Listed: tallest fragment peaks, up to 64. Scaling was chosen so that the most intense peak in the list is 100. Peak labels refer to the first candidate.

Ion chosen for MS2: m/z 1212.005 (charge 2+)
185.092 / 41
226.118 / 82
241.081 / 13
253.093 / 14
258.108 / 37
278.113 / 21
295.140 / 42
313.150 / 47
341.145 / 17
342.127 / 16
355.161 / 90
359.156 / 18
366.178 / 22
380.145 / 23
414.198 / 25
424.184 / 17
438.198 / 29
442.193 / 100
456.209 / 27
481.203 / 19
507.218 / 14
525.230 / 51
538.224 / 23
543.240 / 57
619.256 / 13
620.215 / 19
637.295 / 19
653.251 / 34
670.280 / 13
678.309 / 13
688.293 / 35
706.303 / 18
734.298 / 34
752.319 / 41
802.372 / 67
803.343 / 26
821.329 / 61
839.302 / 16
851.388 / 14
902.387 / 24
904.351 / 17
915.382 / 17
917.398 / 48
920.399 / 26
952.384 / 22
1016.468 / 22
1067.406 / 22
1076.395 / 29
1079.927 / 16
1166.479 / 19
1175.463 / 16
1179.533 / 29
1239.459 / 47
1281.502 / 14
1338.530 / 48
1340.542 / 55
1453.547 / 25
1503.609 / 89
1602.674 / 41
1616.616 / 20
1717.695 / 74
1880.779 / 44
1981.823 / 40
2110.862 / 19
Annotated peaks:
| m/z | ion |
|---|---|
| 802.372 | y7 |
| 917.398 | y8 +D |
| 1016.468 | y9 +V |
| 1179.533 | y10 +Y |
| 1340.542 | y11 +C(cm) |
| 1503.609 | y12 +Y |
| 1602.674 | y13 +V |
| 1717.695 | y14 +D |
| 1880.779 | y15 +Y |
| 1981.823 | y16 +T |
| 2110.862 | y17 +E |
| 185.092 | b2 +SP |
| 313.150 | b3 +Q |
| 442.193 | b4 +E |
| 543.240 | b5 +T |
| 706.303 | b6 +Y |
| 821.329 | b7 +D |
| 920.399 | b8 +V |
| 1079.927 | b18++ |
| 295.140 | b3-H2O |
| 424.184 | b4-H2O |
| 525.230 | b5-H2O |
| 688.293 | b6-H2O |
| 902.387 | b8-H2O |
| 414.198 | a4 |
| 678.309 | a6 |
| 226.118 | int PQ |
| 253.093 | int DH |
| 258.108 | int QE |
| 341.145 | int QET-H2O |
| 355.161 | int PQE |
| 359.156 | int QET |
| 366.178 | int DHL |
| 380.145 | int TYD |
| 456.209 | int PQET |
| 481.203 | int DHLD |
| 734.298 | int PQETYD |
Peptide: SPQETYDVYC(cm)YVDHLDGDVF (prob. 0.99)
Chemical formula: C108H147N23O39S
Theoretical neutral mass: 2421.9947 Da
Bonds covered: 13 of 19
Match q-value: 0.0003
Observed mass: 2421.995 Da
Termini: one end was not made by the enzyme

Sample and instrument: The study covers Callithrix jacchus and Mus musculus. Experimental condition: health: normal; time: adult; extract: postsynaptic density fraction. Digestion protease: trypsin. Instrument: Q Exactive HF-X (fragmentation by HCD).